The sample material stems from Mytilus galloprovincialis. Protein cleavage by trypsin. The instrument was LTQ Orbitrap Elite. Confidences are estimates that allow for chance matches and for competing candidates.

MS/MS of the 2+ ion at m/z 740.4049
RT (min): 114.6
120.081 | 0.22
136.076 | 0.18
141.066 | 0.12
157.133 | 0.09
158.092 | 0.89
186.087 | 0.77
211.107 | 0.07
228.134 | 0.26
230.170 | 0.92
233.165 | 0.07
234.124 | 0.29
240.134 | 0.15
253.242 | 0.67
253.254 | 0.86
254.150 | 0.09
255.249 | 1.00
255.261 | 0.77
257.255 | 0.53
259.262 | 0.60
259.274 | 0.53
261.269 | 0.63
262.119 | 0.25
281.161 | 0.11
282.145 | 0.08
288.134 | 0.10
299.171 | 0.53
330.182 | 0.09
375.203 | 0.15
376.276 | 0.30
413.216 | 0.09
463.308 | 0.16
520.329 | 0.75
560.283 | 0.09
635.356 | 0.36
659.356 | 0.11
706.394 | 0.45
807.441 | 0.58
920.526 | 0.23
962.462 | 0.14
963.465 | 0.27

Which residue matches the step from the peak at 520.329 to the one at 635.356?
Gap: 115.027 | Match: aspartate (D) | Residue mass: 115.027

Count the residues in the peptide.
12 amino acid residues.

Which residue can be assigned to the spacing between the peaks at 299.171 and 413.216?
The peaks are 114.045 apart, matching asparagine (N) with residue mass 114.043.

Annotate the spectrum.
y1 376.28, y2 463.31, y3 520.33, y4 635.36, y5 706.39, y6 807.44, y7 920.53, b2 186.09, b3 299.17, b4 413.22, b5 560.28, b3-H2O 281.16, b3-NH3 282.15, a2 158.09, internal-INF 375.20, imm. F 120.08, intact tag 230.17

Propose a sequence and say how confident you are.
NAINFLTADGSK[TMT6plex]
Probability correct: 0.99